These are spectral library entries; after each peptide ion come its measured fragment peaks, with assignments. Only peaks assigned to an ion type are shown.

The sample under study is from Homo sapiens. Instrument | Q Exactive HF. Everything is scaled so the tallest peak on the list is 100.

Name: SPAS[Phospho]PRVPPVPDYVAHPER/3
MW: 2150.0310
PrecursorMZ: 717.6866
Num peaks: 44
110.072 16 imm H
136.076 20 imm Y
157.097 7 a2
175.119 25 y1
185.092 14 b2
209.104 5 int AH
213.087 30 int PD
238.119 6 b3-H2O
269.640 7 y4 2+
294.182 7 int VPP
325.151 7 b4-H3PO4
376.151 27 int PDY
387.717 34 b8-H3PO4 2+
388.178 18 b7 2+
401.214 45 y3
427.700 9 b8-H2O 2+
436.221 6 y7 2+
436.244 13 b9-H3PO4 2+
436.705 35 b8 2+
471.235 5 int YVAH
475.218 6 int VPDY
485.231 9 b9 2+
485.777 6 b10-H3PO4 2+
538.274 35 y4
542.265 52 y9 2+
546.259 5 int PDYVA
609.311 60 y5
646.406 15 int PRVPPV
677.373 14 b7-H3PO4
683.317 10 int PDYVAH
688.852 8 y12 2+
708.381 20 y6
775.351 25 b7
864.965 9 y15 2+
865.465 11 y15 2+ 13C
871.442 30 y7
934.990 6 y17-H3PO4 2+
935.492 8 y17-H3PO4 2+ 13C
970.546 43 b10-H3PO4
986.470 23 y8
1050.509 5 b10-H2O
1066.497 6 y9-NH3
1068.522 18 b10
1083.522 100 y9
Chance of being right: 90%
Other possibilities: S[Phospho]PASPRVPPVPDYVAHPER [5%]

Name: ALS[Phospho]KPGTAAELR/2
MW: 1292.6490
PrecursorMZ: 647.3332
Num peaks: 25
102.055 2 imm E
112.087 2 imm R-NH3
157.134 6 a2
175.119 6 y1
185.129 3 b2
254.150 4 b3-H3PO4
256.128 1 int PGT
288.203 10 y2
382.245 6 b4-H3PO4
398.204 1 int PGTAA
398.718 1 y8-H2O 2+
407.724 5 y8 2+
471.771 2 y9 2+
506.283 11 y10-H3PO4 2+
527.248 1 int PGTAAE
559.321 3 y5
562.827 2 y11-H3PO4 2+
598.344 32 parent-H3PO4 2+
660.366 2 y6
717.389 9 y7
796.429 4 y8-H2O
797.418 2 y8-NH3
814.442 100 y8
942.538 2 y9
1011.559 4 y10-H3PO4
Chance of being right: 99%

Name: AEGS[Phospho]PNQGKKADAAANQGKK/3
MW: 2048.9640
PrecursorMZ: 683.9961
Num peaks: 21
102.055 22 imm E
129.102 88 y1-H2O
130.087 13 y1-NH3
147.113 17 y1
173.092 87 a2
201.087 52 b2
258.108 13 b3
327.131 28 b4-H3PO4
551.306 17 y11 2+
645.367 23 y6
651.335 36 parent-H3PO4 3+
699.377 27 y7-NH3
716.415 14 y7
787.446 28 y8
813.436 51 y16 2+
876.462 84 y18-H3PO4 2+
876.962 100 y18-H3PO4 2+ 13C
902.468 37 y9
940.981 19 y19-H3PO4 2+
956.478 15 y10-NH3
973.510 30 y10
Chance of being right: 99%

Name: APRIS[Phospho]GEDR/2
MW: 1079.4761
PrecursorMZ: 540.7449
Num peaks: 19
102.055 2 imm E
112.087 4 imm R-NH3
141.102 2 a2
158.092 2 y1-NH3
175.119 17 y1
273.119 2 y2-NH3
290.146 10 y2
325.198 2 b3
407.711 2 y7-H3PO4 2+
438.280 1 b4
456.239 2 y8-H3PO4 2+
476.209 3 y4
491.756 100 parent-H3PO4 2+
507.304 2 b5-H3PO4
545.231 3 y5-H3PO4
658.315 4 y6-H3PO4
693.367 10 b7-H3PO4
791.346 1 b7
808.395 10 b8-H3PO4
Chance of being right: 99%